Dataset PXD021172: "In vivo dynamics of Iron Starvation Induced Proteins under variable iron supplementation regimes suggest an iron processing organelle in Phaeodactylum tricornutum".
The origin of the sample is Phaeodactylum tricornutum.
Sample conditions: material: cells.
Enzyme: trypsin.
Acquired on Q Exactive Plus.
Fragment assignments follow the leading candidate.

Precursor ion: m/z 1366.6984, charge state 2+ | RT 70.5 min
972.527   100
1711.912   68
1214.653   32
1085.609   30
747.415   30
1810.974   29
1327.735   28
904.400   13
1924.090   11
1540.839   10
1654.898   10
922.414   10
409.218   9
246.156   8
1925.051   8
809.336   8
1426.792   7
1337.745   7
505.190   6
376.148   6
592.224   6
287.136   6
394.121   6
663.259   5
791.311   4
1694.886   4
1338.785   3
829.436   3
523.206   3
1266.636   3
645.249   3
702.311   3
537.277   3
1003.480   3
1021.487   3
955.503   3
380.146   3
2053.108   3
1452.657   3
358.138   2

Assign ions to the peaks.
246.156 is y2, 287.136 is int SAQ, 376.148 is b3-H2O, 380.146 is int YES, 409.218 is y3, 505.190 is b4-H2O, 523.206 is b4, 537.277 is y4, 592.224 is b5-H2O, 663.259 is b6-H2O, 747.415 is y6, 791.311 is b7-H2O, 809.336 is b7, 904.400 is b8-H2O, 922.414 is b8, 955.503 is y8-NH3, 972.527 is y8, 1003.480 is b9-H2O, 1021.487 is b9, 1085.609 is y9, 1214.653 is y10, 1327.735 is y11, 1426.792 is y12, 1540.839 is y13, 1654.898 is y14, 1694.886 is y15-NH3, 1711.912 is y15, 1810.974 is y16

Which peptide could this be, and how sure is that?
ETYESAQLVGNNVIELPQPLQYAR
Estimated confidence: high